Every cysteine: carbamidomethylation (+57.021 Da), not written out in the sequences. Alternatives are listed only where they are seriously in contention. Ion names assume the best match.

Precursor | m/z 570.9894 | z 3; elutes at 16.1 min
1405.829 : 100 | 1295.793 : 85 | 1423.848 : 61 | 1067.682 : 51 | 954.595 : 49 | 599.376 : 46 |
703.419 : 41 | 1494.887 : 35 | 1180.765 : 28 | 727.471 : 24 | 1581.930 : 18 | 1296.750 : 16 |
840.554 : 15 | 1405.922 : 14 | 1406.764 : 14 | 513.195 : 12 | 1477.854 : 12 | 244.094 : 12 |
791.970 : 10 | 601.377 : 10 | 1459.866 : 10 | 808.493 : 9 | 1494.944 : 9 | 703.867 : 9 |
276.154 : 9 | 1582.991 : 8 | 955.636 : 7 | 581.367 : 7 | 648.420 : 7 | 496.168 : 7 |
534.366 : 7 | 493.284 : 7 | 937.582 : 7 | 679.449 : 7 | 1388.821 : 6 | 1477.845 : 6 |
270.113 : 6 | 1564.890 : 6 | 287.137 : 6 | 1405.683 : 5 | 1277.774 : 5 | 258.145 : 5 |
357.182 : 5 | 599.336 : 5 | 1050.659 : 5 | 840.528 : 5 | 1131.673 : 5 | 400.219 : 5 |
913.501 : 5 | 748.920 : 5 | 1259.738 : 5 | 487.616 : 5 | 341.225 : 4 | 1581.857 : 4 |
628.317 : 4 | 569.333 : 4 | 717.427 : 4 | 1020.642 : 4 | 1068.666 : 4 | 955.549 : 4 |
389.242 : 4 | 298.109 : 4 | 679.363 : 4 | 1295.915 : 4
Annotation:
y12-18	1405.829
y11	1295.793
y12	1423.848
y9	1067.682
y8	954.595
y5	599.376
y12-18^2	703.419
y13	1494.887
y10	1180.765
y6	727.471
y14	1581.930
y7	840.554
b5-18	513.195
y13-17	1477.854
internal QD	244.094
y2	276.154
y5-18	581.367
y14-17	1564.890
internal SAQ	287.137
y11-18	1277.774
y2-18	258.145
y9-17	1050.659
y3	389.242
Assignment: ESAQDIINLKPLIEK
ID confidence: almost certain
Mods: none
Elemental formula: C76H131N19O25
Theoretical neutral mass: 1709.9564 Da
Precursor error: -5.8 ppm
Bond coverage: 12 of 14
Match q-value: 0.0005
Observed mass: 1709.946 Da

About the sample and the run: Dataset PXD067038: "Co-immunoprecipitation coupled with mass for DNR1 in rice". This one is from Oryza sativa. Conditions of this sample: strain: Zhonghua 11; genotype: pAct::DNR1-Flag transgenic; treatment: anti-Flag co-immunoprecipitation of DNR1-Flag; extract: anti-Flag immunoprecipitate, gel band. The proteins had been digested by trypsin. These are CID spectra acquired on autoflex.